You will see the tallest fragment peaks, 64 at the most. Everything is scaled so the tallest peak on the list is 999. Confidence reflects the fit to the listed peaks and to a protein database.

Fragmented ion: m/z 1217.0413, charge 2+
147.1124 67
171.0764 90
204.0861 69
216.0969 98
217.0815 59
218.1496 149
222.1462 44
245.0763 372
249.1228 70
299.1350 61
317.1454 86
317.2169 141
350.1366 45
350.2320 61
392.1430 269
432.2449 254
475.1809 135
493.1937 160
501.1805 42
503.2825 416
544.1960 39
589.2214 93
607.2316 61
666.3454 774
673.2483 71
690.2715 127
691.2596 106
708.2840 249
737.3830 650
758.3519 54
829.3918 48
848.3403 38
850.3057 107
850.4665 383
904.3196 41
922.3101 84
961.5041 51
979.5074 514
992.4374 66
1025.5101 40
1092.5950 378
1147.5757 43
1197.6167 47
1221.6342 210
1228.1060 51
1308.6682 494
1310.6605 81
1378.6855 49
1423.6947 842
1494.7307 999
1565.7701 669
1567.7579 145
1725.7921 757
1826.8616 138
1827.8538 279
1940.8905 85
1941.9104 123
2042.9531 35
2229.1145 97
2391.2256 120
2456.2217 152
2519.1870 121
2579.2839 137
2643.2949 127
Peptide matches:
1. DEFTNTC[+57.0215]AADSEIELAYADVAK (confidence 99%)
Modifications: carbamidomethylation on C7 | Theoretical neutral mass: 2432.0690 Da | Mass error: -0.4 ppm | Explained intensity: 83% | Protein match: Chloride intracellular channel protein 5 (CLIC5, Q9NZA1) | Position in protein: 384-405 | Protein's organism: Homo sapiens | Residues the ladder does not order: D1-E2
Identified fragments:
147.1124 67 y1
171.0764 90 n/a
204.0861 69 n/a
216.0969 98 int(TN)
217.0815 59 a2
218.1496 149 y2
222.1462 44 n/a
245.0763 372 b2
249.1228 70 int(FT)
299.1350 61 int(TNT-H2O)
317.1454 86 int(TNT)
317.2169 141 y3
350.1366 45 int(YAD)
350.2320 61 n/a
392.1430 269 b3
432.2449 254 y4
475.1809 135 b4-H2O
493.1937 160 b4
501.1805 42 n/a
503.2825 416 y5
544.1960 39 n/a
589.2214 93 b5-H2O
607.2316 61 b5
666.3454 774 y6
673.2483 71 n/a
690.2715 127 b6-H2O
691.2596 106 b6-NH3
708.2840 249 b6
737.3830 650 y7
758.3519 54 n/a
829.3918 48 n/a
848.3403 38 n/a
850.3057 107 b7-H2O
850.4665 383 y8
904.3196 41 n/a
922.3101 84 n/a
961.5041 51 y9-H2O
979.5074 514 y9
992.4374 66 n/a
1025.5101 40 n/a
1092.5950 378 y10
1147.5757 43 n/a
1197.6167 47 n/a
1221.6342 210 y11
1228.1060 51 n/a
1308.6682 494 y12
1310.6605 81 n/a
1378.6855 49 n/a
1423.6947 842 y13
1494.7307 999 y14
1565.7701 669 y15
1567.7579 145 n/a
1725.7921 757 y16
1826.8616 138 y17
1827.8538 279 y17 isotope
1940.8905 85 y18
1941.9104 123 n/a
2042.9531 35 n/a
2229.1145 97 n/a
2391.2256 120 n/a
2456.2217 152 n/a
2519.1870 121 n/a
2579.2839 137 n/a
2643.2949 127 n/a

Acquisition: The sample was prepared from Homo sapiens. Observational proteomic study comparing podocyte proteins in laser-microdissected glomeruli from kidney biopsies of adults with minimal change disease and primary focal segmental glomerulosclerosis against membranous nephropathy (proteinuric control) and time-zero kidney transplant biopsies (nonproteinuric control). Each case was processed and analysed separately by label-free LC-MS/MS. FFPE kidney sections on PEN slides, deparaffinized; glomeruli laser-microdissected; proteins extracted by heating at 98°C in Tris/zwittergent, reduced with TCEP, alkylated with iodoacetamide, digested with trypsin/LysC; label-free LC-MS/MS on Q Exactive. Conditions of this sample: material: kidney glomeruli (laser-microdissected, FFPE biopsy); clinical group: membranous nephropathy. Proteins were digested with trypsin. The mass spectrometer was Q Exactive.